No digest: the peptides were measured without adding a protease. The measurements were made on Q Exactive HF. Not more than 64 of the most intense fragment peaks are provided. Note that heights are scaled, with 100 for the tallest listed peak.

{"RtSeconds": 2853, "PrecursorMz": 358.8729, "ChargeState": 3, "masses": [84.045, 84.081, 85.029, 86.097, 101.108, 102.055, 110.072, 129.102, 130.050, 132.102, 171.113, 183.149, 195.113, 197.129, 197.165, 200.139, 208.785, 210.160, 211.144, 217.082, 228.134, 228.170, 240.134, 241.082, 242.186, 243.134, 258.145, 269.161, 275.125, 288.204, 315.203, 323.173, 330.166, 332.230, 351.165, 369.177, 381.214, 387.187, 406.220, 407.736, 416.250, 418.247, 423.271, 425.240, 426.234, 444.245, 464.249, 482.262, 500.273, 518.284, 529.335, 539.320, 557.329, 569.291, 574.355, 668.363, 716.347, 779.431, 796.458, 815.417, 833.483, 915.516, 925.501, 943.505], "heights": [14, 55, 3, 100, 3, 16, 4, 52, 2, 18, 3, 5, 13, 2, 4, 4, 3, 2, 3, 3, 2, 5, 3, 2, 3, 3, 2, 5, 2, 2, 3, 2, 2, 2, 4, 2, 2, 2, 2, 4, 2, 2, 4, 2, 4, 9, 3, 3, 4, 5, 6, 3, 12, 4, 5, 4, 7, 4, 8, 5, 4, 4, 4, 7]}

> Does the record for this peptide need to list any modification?
No, nothing to report.

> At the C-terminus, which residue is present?
Leucine or isoleucine (L/I)

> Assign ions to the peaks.
132.10 = y1 +L; 518.28 = y4 +KEE; 228.17 = b2 +KV; 315.20 = b3 +S; 444.25 = b4 +E; 557.33 = b5 +L; 407.74 = b7++ +KE; 943.51 = b8 +E; 243.13 = y2-H2O; 500.27 = y4-H2O; 210.16 = b2-H2O; 211.14 = b2-NH3; 426.23 = b4-H2O; 539.32 = b5-H2O; 796.46 = b7-H2O; 925.50 = b8-H2O; 101.11 = a1; 416.25 = a4; 529.34 = a5; 915.52 = a8; 217.08 = int. SE; 240.13 = int. KE-H2O; 242.19 = int. LK; 258.15 = int. KE; 330.17 = int. SEL; 369.18 = int. KEE-H2O; 387.19 = int. KEE; 84.05 = imm. E-H2O; 84.08 = imm. K-NH3; 86.10 = imm. L/I; 102.06 = imm. E

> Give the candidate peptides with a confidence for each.
KVSELKEEL (99%)

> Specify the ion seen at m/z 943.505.
The peak at m/z 943.505 is the ion b8, which here means the first 8 residues (KVSELKEE), charge 1+.

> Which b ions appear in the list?
b2, b3, b4, b5, b7 and b8.